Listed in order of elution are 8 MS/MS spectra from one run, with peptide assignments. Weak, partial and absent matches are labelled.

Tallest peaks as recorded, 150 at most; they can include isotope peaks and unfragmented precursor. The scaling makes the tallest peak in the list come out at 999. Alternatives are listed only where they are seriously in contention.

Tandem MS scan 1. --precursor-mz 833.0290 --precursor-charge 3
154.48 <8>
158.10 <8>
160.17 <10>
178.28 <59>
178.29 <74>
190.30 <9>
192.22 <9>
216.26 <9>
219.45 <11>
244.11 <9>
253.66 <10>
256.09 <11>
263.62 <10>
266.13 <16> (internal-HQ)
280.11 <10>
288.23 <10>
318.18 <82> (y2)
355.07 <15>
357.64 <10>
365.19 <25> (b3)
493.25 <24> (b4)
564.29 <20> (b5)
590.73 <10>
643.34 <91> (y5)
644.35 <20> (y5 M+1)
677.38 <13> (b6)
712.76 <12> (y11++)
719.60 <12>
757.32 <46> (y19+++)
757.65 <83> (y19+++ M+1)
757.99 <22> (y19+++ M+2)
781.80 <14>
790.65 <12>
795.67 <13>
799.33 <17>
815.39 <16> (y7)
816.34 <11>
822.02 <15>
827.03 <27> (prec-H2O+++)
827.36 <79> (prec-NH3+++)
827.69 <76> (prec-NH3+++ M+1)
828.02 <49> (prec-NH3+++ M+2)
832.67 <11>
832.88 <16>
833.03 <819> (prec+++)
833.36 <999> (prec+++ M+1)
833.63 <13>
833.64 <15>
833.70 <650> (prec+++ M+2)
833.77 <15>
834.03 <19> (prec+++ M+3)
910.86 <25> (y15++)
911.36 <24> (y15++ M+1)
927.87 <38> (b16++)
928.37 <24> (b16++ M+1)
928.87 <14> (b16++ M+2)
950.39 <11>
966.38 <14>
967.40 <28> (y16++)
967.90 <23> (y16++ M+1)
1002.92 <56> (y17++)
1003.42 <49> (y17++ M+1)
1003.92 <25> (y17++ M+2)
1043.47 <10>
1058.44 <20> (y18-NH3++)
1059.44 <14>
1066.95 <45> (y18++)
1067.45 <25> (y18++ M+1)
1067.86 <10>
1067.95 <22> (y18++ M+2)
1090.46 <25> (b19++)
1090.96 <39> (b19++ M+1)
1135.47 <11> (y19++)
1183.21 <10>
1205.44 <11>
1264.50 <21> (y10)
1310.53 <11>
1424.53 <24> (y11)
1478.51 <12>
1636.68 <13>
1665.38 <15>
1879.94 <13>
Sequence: LNHQAISATHC(cam)C(cam)EC(cam)GDPIDE(me)R
Reliability: very likely
Modified residues: carbamidomethylation on C11, carbamidomethylation on C12, carbamidomethylation on C14 and methylation on E20
Intensity explained: 86%
Backbone bonds with an ion: 10 of 20
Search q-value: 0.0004

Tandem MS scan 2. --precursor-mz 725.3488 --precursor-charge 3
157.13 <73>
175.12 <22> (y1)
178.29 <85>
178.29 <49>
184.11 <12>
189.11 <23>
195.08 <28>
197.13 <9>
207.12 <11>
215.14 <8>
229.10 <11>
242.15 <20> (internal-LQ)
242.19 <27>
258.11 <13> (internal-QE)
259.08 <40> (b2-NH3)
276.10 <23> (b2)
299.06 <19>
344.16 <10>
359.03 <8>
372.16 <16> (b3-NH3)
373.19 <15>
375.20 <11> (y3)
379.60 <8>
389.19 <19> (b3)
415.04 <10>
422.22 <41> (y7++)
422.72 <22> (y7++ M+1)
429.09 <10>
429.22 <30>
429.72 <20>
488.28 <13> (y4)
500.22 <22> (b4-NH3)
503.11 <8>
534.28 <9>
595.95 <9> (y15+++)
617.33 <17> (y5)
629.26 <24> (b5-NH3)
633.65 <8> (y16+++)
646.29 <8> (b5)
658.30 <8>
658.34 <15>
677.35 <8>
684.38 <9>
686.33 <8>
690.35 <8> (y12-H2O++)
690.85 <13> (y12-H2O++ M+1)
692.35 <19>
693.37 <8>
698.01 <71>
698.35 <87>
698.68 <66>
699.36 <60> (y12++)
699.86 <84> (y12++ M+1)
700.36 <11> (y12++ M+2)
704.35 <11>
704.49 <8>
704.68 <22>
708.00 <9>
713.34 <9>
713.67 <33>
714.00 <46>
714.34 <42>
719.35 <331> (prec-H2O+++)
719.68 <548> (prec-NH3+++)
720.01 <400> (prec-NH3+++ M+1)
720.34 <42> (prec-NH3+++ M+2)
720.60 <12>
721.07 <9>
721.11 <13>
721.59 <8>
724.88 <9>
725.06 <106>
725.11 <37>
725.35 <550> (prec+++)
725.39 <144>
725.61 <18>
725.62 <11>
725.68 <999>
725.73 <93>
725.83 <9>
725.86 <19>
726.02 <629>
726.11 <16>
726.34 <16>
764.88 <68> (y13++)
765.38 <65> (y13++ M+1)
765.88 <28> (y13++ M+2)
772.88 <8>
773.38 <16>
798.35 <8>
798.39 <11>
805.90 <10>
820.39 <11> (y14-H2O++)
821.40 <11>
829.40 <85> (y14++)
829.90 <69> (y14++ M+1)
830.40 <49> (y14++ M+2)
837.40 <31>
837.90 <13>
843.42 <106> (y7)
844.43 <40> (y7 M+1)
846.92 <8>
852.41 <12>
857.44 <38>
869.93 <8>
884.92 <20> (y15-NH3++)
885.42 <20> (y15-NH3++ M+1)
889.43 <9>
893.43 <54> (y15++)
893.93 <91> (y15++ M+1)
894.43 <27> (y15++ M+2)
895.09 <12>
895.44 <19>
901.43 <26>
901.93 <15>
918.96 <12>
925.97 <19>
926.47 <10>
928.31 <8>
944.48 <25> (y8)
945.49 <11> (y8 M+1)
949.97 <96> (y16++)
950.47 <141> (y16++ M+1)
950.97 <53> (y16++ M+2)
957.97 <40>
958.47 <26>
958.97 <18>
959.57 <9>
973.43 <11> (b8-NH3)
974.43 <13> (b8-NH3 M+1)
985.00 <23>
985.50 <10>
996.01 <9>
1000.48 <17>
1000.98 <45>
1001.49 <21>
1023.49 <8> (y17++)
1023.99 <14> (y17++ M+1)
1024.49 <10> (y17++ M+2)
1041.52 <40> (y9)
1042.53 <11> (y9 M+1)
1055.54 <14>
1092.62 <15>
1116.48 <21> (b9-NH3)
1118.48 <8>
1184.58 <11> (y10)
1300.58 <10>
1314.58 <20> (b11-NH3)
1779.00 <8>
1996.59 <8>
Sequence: QM(ox)LQEMGRE(me)PTPEELAER
Reliability: very likely
Modified residues: oxidation on M2 and methylation on E9
Intensity explained: 49%
Backbone bonds with an ion: 14 of 17
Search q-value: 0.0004

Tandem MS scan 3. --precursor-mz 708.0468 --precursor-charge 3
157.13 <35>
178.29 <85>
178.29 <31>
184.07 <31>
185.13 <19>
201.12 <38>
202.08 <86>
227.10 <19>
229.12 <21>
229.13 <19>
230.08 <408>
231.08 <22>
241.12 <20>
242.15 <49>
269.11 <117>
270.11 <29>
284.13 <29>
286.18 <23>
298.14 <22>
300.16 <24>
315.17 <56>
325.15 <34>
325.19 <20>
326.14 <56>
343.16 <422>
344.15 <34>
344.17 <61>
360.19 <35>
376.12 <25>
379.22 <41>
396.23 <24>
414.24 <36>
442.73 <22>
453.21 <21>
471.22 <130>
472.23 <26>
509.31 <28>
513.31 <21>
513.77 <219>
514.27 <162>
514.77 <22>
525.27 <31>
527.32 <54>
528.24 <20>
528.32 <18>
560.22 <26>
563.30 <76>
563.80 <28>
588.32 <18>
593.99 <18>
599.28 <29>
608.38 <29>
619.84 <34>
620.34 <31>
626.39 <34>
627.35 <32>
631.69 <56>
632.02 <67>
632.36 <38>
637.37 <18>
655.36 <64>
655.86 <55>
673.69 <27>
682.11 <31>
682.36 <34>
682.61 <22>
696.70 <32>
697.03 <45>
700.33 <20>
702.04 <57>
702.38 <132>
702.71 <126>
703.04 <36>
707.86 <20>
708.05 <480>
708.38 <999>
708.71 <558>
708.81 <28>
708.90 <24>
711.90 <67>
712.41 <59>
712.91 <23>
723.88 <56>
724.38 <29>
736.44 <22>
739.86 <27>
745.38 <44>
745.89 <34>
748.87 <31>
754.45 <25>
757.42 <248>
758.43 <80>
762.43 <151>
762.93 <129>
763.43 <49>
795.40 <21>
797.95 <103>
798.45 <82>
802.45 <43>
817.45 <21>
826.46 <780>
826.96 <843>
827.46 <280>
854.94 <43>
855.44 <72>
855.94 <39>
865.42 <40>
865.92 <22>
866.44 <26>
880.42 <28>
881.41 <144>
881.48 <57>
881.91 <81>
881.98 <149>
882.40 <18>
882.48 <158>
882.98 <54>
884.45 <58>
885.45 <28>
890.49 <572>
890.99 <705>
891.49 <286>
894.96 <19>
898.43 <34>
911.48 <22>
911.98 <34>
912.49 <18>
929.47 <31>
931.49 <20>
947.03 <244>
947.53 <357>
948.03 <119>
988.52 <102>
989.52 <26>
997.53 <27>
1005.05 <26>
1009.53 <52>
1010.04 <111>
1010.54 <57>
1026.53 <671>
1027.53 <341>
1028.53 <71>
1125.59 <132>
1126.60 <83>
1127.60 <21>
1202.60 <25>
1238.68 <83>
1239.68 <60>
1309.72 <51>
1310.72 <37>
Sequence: unknown

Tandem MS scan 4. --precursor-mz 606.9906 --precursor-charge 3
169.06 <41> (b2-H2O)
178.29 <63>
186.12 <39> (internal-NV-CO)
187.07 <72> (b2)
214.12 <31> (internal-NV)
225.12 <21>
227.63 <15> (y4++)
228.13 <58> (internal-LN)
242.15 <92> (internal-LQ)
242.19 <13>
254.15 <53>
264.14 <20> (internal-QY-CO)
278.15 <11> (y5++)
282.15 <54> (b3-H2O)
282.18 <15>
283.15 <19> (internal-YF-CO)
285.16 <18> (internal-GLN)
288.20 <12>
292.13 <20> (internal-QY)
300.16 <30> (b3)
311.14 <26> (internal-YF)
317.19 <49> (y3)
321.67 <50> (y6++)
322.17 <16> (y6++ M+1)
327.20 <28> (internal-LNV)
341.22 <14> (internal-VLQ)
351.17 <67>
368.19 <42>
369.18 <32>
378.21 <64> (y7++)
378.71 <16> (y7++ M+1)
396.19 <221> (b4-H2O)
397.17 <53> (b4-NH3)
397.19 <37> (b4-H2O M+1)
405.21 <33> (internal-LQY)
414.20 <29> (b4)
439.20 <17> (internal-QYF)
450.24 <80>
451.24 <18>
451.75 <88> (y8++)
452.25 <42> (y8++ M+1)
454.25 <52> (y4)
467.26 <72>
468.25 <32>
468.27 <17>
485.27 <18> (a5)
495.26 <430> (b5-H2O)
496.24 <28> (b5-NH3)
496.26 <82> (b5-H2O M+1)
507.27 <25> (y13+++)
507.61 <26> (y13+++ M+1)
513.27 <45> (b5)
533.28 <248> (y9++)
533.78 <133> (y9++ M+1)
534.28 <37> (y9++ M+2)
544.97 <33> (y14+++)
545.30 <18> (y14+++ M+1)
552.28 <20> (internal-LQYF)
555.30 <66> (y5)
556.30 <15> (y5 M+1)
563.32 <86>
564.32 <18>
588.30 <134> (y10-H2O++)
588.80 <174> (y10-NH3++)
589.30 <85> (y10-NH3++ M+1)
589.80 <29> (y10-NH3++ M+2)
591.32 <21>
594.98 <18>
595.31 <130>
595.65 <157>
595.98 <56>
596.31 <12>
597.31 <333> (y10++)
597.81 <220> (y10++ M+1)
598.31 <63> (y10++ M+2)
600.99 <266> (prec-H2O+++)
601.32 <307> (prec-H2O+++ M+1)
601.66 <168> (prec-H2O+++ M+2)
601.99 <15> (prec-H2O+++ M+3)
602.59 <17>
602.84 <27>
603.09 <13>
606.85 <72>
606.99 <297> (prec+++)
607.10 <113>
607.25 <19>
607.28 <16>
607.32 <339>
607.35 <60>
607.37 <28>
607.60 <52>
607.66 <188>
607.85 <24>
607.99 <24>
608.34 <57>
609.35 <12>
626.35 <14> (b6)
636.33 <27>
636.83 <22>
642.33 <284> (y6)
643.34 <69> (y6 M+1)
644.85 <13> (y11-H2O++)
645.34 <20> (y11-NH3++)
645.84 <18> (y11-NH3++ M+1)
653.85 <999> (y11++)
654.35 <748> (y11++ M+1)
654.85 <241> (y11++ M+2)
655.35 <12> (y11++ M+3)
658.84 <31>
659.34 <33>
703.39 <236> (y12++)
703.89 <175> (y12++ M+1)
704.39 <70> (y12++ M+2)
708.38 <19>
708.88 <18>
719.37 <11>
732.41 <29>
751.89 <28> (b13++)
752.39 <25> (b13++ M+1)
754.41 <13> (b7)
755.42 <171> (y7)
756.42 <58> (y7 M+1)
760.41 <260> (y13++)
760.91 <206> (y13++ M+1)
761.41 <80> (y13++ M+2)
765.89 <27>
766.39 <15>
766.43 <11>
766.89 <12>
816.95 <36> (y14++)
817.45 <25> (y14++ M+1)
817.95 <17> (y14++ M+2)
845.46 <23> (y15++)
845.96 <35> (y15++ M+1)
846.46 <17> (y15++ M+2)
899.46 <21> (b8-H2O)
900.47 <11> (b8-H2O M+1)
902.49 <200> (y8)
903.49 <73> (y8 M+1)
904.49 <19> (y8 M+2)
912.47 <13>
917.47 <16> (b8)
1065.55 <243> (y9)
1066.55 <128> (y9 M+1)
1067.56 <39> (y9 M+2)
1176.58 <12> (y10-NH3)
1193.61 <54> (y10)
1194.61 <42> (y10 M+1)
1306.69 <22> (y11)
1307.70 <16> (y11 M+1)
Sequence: EGLNVLQYFISTHGAR(me)
Reliability: very likely
Modified residues: methylation on R16
Intensity explained: 80%
Backbone bonds with an ion: 13 of 15
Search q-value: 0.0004

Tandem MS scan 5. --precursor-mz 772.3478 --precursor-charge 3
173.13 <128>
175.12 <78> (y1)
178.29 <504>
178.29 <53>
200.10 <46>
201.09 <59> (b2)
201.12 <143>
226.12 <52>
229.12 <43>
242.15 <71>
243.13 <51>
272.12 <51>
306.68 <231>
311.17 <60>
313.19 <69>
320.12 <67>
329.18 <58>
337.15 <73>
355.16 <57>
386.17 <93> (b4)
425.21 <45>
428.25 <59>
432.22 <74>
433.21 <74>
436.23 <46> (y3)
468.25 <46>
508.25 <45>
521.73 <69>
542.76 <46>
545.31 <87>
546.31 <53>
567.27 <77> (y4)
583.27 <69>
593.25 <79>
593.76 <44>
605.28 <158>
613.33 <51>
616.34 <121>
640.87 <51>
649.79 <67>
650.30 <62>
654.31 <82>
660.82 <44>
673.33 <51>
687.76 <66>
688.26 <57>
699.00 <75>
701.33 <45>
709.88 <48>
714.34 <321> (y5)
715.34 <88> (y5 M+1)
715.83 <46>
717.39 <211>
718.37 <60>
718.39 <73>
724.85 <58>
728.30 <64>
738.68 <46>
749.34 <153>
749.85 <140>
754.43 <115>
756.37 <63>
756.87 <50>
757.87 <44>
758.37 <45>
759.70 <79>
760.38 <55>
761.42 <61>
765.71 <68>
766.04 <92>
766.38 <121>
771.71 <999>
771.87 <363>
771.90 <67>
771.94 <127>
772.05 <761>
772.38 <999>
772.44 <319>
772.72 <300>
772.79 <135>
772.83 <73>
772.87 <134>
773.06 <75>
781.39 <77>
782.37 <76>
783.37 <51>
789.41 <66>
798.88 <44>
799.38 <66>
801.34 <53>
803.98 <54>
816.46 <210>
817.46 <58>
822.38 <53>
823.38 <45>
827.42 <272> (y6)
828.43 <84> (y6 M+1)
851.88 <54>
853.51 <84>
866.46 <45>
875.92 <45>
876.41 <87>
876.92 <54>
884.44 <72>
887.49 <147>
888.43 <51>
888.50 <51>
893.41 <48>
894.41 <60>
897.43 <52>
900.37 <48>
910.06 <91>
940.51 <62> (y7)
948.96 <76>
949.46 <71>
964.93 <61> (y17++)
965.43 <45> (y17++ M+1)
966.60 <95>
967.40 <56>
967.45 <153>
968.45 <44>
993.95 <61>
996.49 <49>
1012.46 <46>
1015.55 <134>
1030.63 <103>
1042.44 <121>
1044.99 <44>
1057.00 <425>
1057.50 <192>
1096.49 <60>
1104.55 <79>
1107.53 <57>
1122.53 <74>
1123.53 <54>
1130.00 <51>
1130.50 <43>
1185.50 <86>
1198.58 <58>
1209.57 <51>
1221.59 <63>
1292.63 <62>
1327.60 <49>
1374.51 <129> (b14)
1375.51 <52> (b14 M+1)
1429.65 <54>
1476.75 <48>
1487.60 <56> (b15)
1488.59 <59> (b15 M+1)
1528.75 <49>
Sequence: AEGQPDAAM(ox)EDGDALIFMNFR as its M+1 isotope
Reliability: very likely
Modified residues: oxidation on M9
Intensity explained: 10%
Backbone bonds with an ion: 8 of 20
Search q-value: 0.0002

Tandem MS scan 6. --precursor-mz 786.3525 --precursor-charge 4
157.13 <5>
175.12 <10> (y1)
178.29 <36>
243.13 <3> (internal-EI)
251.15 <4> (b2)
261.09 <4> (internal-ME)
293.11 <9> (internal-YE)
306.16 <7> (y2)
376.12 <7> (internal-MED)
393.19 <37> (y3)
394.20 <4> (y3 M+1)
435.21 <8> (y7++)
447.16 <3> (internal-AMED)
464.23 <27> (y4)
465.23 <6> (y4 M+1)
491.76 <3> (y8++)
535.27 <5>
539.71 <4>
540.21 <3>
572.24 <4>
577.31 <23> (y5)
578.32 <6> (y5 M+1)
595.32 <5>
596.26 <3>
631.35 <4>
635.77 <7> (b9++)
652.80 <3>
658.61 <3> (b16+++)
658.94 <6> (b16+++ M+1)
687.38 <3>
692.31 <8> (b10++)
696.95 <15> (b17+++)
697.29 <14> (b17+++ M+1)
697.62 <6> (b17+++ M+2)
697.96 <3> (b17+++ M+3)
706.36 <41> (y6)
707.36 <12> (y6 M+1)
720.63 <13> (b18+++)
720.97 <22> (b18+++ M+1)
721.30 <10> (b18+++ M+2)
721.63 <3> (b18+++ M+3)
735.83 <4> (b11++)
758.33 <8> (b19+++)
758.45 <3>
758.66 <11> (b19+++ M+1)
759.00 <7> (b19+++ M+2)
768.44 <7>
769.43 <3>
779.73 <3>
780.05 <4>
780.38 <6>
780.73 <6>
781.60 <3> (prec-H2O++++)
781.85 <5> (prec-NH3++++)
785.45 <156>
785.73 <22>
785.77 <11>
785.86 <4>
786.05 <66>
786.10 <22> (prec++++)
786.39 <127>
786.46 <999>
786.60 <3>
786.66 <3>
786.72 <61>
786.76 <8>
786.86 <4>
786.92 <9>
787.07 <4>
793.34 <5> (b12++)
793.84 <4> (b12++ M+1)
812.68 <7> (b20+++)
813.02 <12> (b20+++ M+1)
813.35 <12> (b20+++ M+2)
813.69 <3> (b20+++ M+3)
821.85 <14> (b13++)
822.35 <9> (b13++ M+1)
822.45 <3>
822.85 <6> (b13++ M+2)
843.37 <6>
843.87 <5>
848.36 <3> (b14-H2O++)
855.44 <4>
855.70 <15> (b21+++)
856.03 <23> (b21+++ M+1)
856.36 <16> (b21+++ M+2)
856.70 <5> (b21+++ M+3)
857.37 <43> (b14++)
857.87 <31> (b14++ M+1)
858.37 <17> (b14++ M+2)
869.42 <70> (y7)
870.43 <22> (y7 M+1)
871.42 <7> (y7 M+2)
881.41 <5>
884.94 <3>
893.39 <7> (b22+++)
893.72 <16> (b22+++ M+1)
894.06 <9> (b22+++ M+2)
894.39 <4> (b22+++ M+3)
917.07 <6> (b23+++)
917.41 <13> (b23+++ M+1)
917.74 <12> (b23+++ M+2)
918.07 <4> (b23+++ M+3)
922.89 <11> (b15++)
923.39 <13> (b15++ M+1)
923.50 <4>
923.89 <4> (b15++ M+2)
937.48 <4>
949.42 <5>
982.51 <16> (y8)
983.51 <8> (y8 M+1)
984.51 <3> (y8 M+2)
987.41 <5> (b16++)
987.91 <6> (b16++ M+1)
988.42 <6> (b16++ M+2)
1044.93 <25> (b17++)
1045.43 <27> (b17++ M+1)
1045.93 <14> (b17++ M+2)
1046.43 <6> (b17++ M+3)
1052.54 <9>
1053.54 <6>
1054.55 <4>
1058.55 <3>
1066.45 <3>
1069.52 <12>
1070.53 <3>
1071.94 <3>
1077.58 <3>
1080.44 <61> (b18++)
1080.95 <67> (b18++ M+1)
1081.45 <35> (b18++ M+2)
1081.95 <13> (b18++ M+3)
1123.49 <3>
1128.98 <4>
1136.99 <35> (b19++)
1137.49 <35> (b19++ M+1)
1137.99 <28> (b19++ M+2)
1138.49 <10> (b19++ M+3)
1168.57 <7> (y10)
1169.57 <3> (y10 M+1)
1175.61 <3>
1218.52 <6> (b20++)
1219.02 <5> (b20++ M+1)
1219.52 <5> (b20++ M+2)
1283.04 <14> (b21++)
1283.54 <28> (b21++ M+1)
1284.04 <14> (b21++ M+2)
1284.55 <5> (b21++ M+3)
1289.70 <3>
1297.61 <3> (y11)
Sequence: IHC(cam)MQHWYNLSDGAMEDALYEIASMR as its M+1 isotope
Reliability: near certain
Modified residues: carbamidomethylation on C3
Intensity explained: 43%
Backbone bonds with an ion: 18 of 25
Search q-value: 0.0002

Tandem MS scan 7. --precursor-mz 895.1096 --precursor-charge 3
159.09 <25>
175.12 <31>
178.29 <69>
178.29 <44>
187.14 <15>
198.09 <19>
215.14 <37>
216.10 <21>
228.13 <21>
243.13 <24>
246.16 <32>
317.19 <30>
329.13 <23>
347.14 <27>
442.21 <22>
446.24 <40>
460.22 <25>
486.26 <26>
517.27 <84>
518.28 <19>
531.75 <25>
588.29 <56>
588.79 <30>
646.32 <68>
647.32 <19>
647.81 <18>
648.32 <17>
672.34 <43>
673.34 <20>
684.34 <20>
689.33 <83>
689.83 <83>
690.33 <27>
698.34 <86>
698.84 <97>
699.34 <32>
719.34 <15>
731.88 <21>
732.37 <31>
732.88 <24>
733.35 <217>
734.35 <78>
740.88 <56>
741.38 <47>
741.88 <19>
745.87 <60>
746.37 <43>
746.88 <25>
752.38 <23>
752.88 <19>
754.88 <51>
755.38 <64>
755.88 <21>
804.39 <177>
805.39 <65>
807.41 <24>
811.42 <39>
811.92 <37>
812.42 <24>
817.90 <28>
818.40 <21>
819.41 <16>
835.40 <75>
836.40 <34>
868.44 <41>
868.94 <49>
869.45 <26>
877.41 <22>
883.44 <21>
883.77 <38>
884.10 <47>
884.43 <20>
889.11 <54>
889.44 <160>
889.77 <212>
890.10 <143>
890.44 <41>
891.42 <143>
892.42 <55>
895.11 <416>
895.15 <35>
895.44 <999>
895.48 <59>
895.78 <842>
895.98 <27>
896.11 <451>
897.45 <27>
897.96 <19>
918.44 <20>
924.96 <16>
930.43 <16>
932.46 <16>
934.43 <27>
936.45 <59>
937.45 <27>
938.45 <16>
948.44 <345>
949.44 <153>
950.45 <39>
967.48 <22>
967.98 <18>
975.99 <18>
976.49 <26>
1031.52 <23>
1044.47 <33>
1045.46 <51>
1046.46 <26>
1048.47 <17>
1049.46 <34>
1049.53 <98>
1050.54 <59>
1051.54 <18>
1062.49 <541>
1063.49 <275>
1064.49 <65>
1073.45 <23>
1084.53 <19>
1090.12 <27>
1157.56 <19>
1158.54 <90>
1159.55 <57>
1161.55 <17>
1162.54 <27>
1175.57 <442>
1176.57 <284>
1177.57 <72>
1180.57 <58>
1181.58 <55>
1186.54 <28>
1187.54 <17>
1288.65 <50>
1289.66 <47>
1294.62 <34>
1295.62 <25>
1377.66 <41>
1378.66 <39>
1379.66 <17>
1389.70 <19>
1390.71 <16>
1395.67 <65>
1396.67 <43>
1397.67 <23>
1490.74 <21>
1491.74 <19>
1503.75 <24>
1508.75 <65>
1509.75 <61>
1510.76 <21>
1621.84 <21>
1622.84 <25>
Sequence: no reliable match

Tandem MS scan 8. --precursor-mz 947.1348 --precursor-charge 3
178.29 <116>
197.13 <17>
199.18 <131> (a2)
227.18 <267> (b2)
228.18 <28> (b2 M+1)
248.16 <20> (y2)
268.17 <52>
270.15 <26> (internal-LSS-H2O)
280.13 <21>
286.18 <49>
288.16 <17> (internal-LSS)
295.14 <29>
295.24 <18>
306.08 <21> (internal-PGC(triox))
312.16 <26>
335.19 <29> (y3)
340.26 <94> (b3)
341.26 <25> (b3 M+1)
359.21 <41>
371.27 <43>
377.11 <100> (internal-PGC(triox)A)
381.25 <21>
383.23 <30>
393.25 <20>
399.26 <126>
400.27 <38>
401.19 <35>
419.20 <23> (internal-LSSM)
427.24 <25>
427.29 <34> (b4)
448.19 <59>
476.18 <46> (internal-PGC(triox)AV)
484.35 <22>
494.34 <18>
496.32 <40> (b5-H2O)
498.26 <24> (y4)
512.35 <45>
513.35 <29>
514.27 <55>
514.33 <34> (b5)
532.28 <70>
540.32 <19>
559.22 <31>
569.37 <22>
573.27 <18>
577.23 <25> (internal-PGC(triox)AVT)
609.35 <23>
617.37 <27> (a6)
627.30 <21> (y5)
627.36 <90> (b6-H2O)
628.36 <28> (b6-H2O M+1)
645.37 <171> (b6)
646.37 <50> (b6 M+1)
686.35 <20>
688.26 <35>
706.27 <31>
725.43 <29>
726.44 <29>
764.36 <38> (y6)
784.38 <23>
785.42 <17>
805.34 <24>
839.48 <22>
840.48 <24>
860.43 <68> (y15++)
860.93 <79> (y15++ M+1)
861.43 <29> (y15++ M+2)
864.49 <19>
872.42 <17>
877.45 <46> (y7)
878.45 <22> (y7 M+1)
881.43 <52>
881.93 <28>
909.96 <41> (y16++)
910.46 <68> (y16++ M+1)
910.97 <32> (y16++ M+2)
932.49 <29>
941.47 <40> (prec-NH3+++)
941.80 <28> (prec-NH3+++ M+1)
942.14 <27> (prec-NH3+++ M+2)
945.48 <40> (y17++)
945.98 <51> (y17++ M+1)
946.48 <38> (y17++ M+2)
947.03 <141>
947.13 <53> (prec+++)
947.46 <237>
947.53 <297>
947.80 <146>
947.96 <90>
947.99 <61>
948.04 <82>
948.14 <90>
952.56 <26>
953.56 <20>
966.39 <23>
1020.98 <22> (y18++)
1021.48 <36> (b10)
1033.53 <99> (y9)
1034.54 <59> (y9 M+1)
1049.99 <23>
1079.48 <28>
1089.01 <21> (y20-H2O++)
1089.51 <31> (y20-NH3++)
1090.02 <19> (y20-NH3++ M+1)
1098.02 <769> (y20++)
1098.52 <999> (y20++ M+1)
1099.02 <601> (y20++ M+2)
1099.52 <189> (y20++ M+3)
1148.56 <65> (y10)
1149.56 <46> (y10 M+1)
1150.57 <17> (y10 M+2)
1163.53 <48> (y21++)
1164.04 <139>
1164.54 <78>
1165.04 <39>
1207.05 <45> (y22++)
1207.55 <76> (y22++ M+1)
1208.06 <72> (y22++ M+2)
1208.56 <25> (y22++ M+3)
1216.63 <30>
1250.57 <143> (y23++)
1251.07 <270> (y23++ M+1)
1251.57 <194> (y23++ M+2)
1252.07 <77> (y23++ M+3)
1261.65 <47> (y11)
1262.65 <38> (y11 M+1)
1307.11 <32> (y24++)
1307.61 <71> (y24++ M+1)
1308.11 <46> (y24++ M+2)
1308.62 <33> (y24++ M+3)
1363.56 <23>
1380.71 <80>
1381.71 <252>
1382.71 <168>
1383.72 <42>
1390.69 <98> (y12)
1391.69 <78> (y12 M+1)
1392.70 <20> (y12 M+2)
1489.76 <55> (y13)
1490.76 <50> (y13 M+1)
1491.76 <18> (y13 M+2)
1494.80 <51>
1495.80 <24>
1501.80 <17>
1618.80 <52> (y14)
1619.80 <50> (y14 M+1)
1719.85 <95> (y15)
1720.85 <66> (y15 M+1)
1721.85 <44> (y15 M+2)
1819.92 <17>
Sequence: ILLSSMPGC(triox)AVTEVEIDGVLHEYSTK
Reliability: very likely
Modified residues: trioxidation on C9
Intensity explained: 65%
Backbone bonds with an ion: 21 of 25

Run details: The sample is from Escherichia coli. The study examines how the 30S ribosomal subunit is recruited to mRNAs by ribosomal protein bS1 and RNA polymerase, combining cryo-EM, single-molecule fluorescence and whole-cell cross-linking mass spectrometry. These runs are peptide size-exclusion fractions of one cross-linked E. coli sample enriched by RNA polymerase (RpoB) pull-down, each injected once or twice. Conditions of this sample: fraction: peptide SEC fraction 8. Peptides were generated by digestion with trypsin. Fragmentation by HCD; spectra measured on Orbitrap Fusion Lumos.